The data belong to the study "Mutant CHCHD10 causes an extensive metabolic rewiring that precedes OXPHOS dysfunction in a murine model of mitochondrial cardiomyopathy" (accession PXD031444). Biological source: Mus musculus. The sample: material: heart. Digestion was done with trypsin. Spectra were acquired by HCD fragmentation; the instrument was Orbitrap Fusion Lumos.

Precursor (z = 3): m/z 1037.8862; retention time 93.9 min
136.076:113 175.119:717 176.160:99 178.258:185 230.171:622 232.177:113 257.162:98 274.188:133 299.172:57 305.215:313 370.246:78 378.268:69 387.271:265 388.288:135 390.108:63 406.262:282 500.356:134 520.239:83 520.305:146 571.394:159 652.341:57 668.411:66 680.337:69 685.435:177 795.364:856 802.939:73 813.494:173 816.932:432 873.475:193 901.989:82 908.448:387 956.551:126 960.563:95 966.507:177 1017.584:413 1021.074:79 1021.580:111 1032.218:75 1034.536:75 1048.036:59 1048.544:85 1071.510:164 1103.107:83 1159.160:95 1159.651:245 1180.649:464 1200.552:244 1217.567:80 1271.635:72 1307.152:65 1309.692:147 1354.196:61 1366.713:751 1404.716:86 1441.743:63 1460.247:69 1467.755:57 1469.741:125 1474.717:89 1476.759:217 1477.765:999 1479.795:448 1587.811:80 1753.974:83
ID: (+304.21)-TNC(+57.02)DLYEK(+304.21)LGEYGFQNAILVR, 0.99
Formula: C127[13C]14H221N31[15N]4O41S
Calculated mass: 3110.6356 Da
Precursor mass error: +0.4 ppm
Matched intensity: 69%
Backbone bonds with an ion: 20 of 20
Observed mass: 3110.637 Da
Residues the ladder does not order: none
Fragment assignments:
b4 795.364
y12 1366.713
y1 175.119
y10 1180.649
y13 1479.795
b8²⁺ 816.932
y9 1017.584
b5 908.448
tag ion 305.215
b1 406.262
y3 387.271
b7 1200.552
b9²⁺ 873.475
b11²⁺ 966.507
y6 685.435
y7 813.494
b6 1071.510
y5 571.394
y11 1309.692
b2 520.305
y4 500.356
y2 274.188
y14²⁺ 956.551
immonium Y 136.076
y15²⁺+i 1021.580
y2-NH3 257.162
y8 960.563
b12²⁺+i 1048.544
b10²⁺ 901.989
y15²⁺ 1021.074
y3-NH3 370.246
parent-NH3³⁺ 1032.218
a1 378.268
b3 680.337
y6-NH3 668.411
int(NC(+57.02)D) 390.108
b18-H2O²⁺ 1354.196
b12²⁺ 1048.036
int(NAI) 299.172
a3 652.341